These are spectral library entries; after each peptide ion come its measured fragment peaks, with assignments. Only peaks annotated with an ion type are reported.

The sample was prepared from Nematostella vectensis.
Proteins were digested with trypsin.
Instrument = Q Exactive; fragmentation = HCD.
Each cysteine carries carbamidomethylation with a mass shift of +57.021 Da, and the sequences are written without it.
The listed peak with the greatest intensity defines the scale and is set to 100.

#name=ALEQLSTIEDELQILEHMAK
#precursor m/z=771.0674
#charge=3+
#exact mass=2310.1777
185.129, 100 (b2)
187.144, 18 (internal-TI-28)
197.128, 16 (internal-TI-18)
214.155, 14 (internal-QL-28)
215.139, 22 (internal-TI)
218.149, 18 (y2)
240.098, 63 (internal-EQ-18)
242.150, 19 (internal-QL)
243.134, 24 (internal-LE)
245.076, 9 (internal-ED)
258.109, 56 (internal-EQ)
314.170, 28 (b3)
349.190, 24 (y3)
353.182, 32 (internal-LEQ-18)
358.160, 10 (internal-IED)
371.192, 22 (internal-LEQ)
442.231, 21 (b4)
486.250, 49 (y4)
555.317, 12 (b5)
615.291, 49 (y5)
728.370, 98 (y6)
784.901, 28 (y13^2)
835.420, 25 (y14^2)
841.459, 54 (y7)
870.438, 11 (y15-17^2)
878.942, 72 (y15^2)
935.482, 37 (y16^2)
952.494, 17 (y8-17)
969.516, 41 (y8)
990.508, 13 (y17-18^2)
991.007, 29 (y17-17^2)
999.512, 9 (y17^2)
1000.019, 14 (y17^2 iso1)
1055.028, 10 (y18-18^2)
1064.032, 14 (y18^2)
1082.599, 30 (y9)
1211.645, 25 (y10)
1326.671, 36 (y11)
1455.715, 51 (y12)
1568.805, 13 (y13)
1669.856, 9 (y14)
1756.885, 10 (y15)
Estimated confidence: 99%

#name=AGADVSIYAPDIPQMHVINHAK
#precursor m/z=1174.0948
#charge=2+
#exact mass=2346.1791
244.092, 5 (internal-GAD)
315.130, 20 (b4)
343.161, 6 (internal-GADV)
386.206, 7 (a5)
414.198, 15 (b5)
469.250, 6 (y4)
483.217, 8 (b6-18)
501.231, 8 (b6)
582.336, 9 (y5)
586.317, 5 (a7)
596.305, 10 (b7-18)
614.317, 7 (b7)
681.402, 5 (y6)
750.388, 10 (y13^2)
759.365, 10 (b8-18)
777.377, 9 (b8)
818.467, 8 (y7)
820.416, 5 (a9)
830.401, 11 (b9-18)
848.410, 12 (b9)
867.437, 7 (y15^2)
949.502, 6 (y8)
1157.580, 8 (y10-17)
1165.593, 7 (precursor-17^2)
1287.698, 23 (y11)
1482.755, 13 (y13-17)
1499.776, 100 (y13)
1553.796, 5 (y14-17)
1570.814, 32 (y14)
1716.828, 6 (y15-17)
1733.862, 43 (y15)
1934.004, 8 (y17)
Estimated confidence: 99%

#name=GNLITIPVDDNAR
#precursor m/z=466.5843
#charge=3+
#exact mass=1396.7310
155.045, 16 (b2-17)
169.134, 42 (internal-PV-28)
172.072, 42 (b2)
175.119, 15 (y1)
187.144, 22 (internal-IT-28)
197.129, 19 (internal-PV)
199.181, 12 (internal-LI-28)
215.139, 10 (internal-IT)
227.175, 5 (internal-LI)
246.156, 5 (y2)
257.161, 3 (a3)
285.158, 18 (b3)
310.212, 13 (internal-IPV)
312.156, 9 (internal-PVD)
328.222, 6 (internal-LIT)
360.199, 29 (y3)
393.690, 62 (y7^2)
398.242, 3 (b4)
471.290, 2 (a5)
475.226, 26 (y4)
481.275, 14 (b5-18)
482.264, 7 (b5-17)
499.290, 5 (b5)
573.228, 3 (y5-17)
590.253, 100 (y5)
594.362, 7 (b6-18)
689.321, 35 (y6)
786.374, 64 (y7)
1000.501, 3 (y9)
Estimated confidence: 99%